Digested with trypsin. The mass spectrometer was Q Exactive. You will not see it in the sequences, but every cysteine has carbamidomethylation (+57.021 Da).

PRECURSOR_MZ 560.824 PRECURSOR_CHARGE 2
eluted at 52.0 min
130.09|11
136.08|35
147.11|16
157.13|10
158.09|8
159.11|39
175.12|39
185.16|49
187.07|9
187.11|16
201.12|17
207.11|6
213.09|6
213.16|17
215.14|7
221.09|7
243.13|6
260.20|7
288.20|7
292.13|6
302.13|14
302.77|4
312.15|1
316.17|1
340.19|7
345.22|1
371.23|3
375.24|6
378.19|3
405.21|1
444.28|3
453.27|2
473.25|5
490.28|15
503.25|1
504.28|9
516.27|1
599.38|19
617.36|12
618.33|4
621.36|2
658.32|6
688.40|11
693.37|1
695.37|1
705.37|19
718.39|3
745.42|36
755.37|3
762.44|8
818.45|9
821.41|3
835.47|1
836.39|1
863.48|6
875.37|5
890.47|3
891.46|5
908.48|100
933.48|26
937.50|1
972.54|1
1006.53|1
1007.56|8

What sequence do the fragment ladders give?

The precursor ion (m/z 560.824, charge 2+) has a neutral mass of 1119.633 Da.

Take water plus a proton (19.018) as the start and read the y series from the C-terminus:
y1 175.12: +156.10 = R
y3 375.24: +200.12 = tentatively L/I + S, or T + V, order unknown
y(n) 688.40: +313.16 = a gap, left open
y(n) 745.42: +57.02 = G
y(n) 908.48: +163.06 = Y
y(n) 1007.56: +99.08 = V
Going from the last y ion to the whole peptide (MH+): 113.08 = L/I

b ladder, starting at 1.007 for a proton, read from the N-terminus:
b2 213.16: +212.15 = tentatively L/I + V, order unknown
b(n) 504.28: +291.12 = tentatively Q + Y, order unknown
b(n) 617.36: +113.08 = L/I

Across the two ladders, b 504.28 to the complement of y 688.40: 71.03 = A
Across the two ladders, b 617.36 to the complement of y 375.24: 129.05 = E

Result: LVYGALE[200.12 Da]R, incomplete where a mass is shown. Each L may be isoleucine.

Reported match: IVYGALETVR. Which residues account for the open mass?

TV weighs 200.116, for the gap of 200.12.
Its calculated mass is 1119.629 Da, and the precursor gives 1119.633.

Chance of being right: 99%
Peaks accounted for:
175.12  y1
375.24  y3
688.40  y6
745.42  y7
908.48  y8
1007.56  y9
213.16  b2
504.28  b5
617.36  b6
158.09  y1-NH3
890.47  y8-H2O
891.46  y8-NH3
185.16  a2
201.12  internal TV
215.14  internal LE-CO
221.09  internal YG
243.13  internal LE
292.13  internal YGA
405.21  internal YGAL
136.08  immonium Y